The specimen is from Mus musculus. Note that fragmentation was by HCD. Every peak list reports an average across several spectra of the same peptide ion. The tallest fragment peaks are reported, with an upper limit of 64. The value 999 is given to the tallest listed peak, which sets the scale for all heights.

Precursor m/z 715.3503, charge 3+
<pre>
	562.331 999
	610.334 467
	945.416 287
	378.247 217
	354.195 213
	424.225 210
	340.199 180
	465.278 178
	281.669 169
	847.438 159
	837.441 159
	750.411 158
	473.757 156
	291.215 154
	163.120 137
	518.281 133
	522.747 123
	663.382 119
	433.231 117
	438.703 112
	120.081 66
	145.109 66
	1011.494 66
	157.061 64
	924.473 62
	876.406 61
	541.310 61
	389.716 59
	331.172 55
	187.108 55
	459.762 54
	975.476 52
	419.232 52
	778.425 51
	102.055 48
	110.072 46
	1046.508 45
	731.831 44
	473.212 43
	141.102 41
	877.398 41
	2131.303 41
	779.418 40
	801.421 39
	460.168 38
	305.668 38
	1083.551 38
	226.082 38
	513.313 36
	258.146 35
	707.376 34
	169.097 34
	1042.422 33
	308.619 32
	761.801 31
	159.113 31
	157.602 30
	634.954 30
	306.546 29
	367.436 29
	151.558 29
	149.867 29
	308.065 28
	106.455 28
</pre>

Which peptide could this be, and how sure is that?
[iTRAQ4plex]-DAPIS[Phospho]PASVASSSSTPSSK[iTRAQ4plex]
Reliability: 0.99

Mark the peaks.
291.215 y1 +K[iTRAQ4plex] | 378.247 y2 +S | 465.278 y3 +S | 562.331 y4 +P | 281.669 y4++ | 663.382 y5 +T | 750.411 y6 +S | 837.441 y7 +S | 924.473 y8 +S | 1011.494 y9 +S | 331.172 b2 +[iTRAQ4plex]-DA | 541.310 b4 +PI | 876.406 b7 +S[Phospho]PA | 610.334 b5-H3PO4 | 707.376 b6-H3PO4 | 778.425 b7-H3PO4 | 945.416 b8-H2O | 513.313 a4 | 141.102 AP-CO internal | 159.113 SV-CO internal | 169.097 AP internal | 187.108 SV internal | 258.146 ASV internal | 145.109 intact tag | 779.418 b7-H3PO4 13C | 877.398 b7 13C